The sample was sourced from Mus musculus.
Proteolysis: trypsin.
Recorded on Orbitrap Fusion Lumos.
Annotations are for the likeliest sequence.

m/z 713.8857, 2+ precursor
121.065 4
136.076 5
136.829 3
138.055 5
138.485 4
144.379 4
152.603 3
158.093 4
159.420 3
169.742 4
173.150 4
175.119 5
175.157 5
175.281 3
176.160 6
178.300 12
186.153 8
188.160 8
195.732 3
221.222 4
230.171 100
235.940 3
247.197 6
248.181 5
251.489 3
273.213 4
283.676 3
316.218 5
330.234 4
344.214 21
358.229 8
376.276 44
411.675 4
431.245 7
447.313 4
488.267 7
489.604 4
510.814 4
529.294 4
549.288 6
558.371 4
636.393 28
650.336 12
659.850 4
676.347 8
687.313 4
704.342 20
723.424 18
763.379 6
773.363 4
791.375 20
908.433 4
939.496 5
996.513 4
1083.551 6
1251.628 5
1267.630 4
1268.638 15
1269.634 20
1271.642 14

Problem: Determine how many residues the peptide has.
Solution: 9 residues.

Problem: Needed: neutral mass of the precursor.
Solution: Take the m/z, subtract 1.00728, multiply what remains by 2, and you get 1425.757 Da.

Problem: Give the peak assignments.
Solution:
376.276 → y1 +K[TMT6plex]
636.393 → y3 +PY
723.424 → y4 +S
939.496 → y6 +SE
996.513 → y7 +G
1083.551 → y8 +S
344.214 → b1 +[TMT6plex]-N
431.245 → b2 +S
488.267 → b3 +G
704.342 → b5 +SE
791.375 → b6 +S
687.313 → b5-NH3
773.363 → b6-H2O
316.218 → a1
676.347 → a5
763.379 → a6
136.076 → immonium Y
230.171 → cleaved tag

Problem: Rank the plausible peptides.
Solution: [TMT6plex]-NSGSESPYK[TMT6plex]
Chance of being right: 0.99
Other possibilities: none

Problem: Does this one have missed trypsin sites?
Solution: Zero missed sites.

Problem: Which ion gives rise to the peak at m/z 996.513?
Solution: m/z: 996.513 | Ion: y7 | Description: the last 7 residues (GSESPYK), charge 1+